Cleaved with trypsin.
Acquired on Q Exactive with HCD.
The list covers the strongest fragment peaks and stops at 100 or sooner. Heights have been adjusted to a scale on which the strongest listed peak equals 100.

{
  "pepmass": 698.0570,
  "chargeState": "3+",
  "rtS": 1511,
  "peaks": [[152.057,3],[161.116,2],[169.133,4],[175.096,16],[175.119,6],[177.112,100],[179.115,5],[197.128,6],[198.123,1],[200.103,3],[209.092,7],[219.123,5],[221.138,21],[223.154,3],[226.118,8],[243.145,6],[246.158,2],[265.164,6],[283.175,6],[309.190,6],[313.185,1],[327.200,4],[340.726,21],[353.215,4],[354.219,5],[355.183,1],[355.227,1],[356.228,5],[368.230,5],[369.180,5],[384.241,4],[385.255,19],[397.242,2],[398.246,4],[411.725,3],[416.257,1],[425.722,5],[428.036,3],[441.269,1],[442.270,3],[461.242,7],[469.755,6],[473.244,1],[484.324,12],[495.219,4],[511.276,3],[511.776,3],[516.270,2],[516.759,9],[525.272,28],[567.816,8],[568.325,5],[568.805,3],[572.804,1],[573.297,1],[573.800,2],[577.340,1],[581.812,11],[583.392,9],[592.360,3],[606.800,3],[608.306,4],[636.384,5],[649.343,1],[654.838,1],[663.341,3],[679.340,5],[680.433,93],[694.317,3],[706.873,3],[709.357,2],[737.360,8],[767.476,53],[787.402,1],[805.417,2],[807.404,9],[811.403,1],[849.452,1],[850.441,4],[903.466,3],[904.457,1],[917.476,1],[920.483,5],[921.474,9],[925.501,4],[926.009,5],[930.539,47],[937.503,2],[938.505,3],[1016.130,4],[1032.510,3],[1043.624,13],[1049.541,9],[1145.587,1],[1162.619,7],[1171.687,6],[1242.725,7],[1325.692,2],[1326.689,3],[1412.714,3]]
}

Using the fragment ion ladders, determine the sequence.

Precursor: m/z 698.0570; charge: 3+; neutral mass: 2091.149 Da.

From a start of water plus a proton (19.018), the y ions read from the C-terminal end:
y1 175.119: +156.101 = R
y3 385.255: +210.136 = a gap consistent with L/I + P
y4 484.324: +99.069 = V
y5 583.392: +99.068 = V
y7 767.476: +184.084 = a gap consistent with P + S
y8 930.539: +163.063 = Y
y9 1043.624: +113.085 = L/I
y10 1171.687: +128.063 = Q
y11 1242.725: +71.038 = A
Intact peptide (MH+) less the final y ion: 849.43 = a gap that this step does not resolve

We read the b series from the N-terminus, starting from a proton (1.007):
b2 243.145: +242.138 = a gap consistent with E + L/I, or K + N
b3 356.228: +113.083 = L/I
b? 737.360: +381.132 = a gap that this step does not resolve
b? 850.441: +113.081 = L/I
b? 921.474: +71.033 = A
b? 1049.541: +128.067 = Q
b? 1162.619: +113.078 = L/I
b? 1325.692: +163.073 = Y
b? 1412.714: +87.022 = S

Joining the ladders at b 1412.714 and y 583.392: 97.06 = P

Sequence with mass gaps: [242.138]L[381.132]LAQLYSPVV[210.136]R. Any L could be I.

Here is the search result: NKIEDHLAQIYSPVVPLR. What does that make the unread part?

242.138 = NK (calculated 242.138)
381.132 = EDH (calculated 381.128)
210.136 = PL (calculated 210.137)
Calculated mass 2091.148 Da; observed 2091.149 Da.

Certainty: confident
Assigned peaks:
- 169.133: int. PV-CO
- 175.119: y1
- 197.128: int. PV
- 200.103: int. AQ
- 226.118: b2-NH3
- 243.145: b2
- 313.185: int. LAQ
- 340.726: y6++
- 356.228: b3
- 368.230: y3-NH3
- 369.180: b6++
- 384.241: y7++
- 385.255: y3
- 425.722: b7++
- 461.242: b8++
- 484.324: y4
- 495.219: int. IEDH
- 516.270: b9-H2O++
- 516.759: b9-NH3++
- 525.272: b9++
- 572.804: b10-H2O++
- 573.297: b10-NH3++
- 573.800: b10-NH3++ isotope
- 577.340: y10-H2O++
- 581.812: b10++
- 583.392: y5
- 654.838: b11-NH3++
- 663.341: b11++
- 709.357: a6
- 737.360: b6
- 767.476: y7
- 850.441: b7
- 903.466: b8-H2O
- 904.457: b8-NH3
- 921.474: b8
- 930.539: y8
- 1032.510: b9-NH3
- 1043.624: y9
- 1049.541: b9
- 1145.587: b10-NH3
- 1162.619: b10
- 1171.687: y10
- 1242.725: y11
- 1325.692: b11
- 1326.689: b11 isotope
- 1412.714: b12